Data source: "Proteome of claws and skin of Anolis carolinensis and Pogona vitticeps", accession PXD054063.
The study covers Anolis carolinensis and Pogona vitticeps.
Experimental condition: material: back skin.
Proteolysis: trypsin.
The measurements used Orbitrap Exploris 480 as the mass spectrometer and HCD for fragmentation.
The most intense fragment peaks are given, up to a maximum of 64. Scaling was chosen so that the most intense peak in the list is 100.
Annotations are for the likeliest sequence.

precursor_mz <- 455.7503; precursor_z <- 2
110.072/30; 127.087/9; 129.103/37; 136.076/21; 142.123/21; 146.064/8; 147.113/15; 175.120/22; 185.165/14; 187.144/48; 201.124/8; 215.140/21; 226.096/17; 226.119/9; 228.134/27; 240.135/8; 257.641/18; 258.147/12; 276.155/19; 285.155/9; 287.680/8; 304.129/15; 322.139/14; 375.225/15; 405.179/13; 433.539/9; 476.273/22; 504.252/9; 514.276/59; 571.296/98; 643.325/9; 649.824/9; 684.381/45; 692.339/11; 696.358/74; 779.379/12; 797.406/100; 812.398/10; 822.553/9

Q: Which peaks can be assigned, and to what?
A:
- 147.113: y1 +K
- 276.155: y2 +E
- 375.225: y3 +V
- 476.273: y4 +T
- 696.358: y6 +GY
- 797.406: y7 +T
- 215.140: b2 +IT
- 129.103: y1-H2O
- 258.147: y2-H2O
- 187.144: a2
- 304.129: int(TGY-H2O)
- 322.139: int(TGY)
- 136.076: imm. Y

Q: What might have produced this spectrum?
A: ITGYTVEK
P(correct): 0.99
Probable second peptide in the scan: AGVIGPAGNR [z=2] - y1 175.120, b3 228.134, y5 514.276, y6 571.296, y7 684.381